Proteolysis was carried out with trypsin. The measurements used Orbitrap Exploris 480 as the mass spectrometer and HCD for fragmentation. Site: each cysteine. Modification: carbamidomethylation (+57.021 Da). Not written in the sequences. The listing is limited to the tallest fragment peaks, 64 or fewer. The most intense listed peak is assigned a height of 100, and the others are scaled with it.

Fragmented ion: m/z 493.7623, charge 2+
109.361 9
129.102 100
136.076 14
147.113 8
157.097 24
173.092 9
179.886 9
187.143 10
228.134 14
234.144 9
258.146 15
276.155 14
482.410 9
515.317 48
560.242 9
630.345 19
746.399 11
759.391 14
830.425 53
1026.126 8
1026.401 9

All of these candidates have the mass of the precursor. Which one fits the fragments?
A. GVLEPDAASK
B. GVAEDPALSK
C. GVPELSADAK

Chosen: B (GVAEDPALSK).

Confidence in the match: very high
Annotation:
147.11: y1+
234.14: y2+
515.32: y5+
630.35: y6+
759.39: y7+
830.43: y8+
157.10: b2+
228.13: b3+
129.10: a2+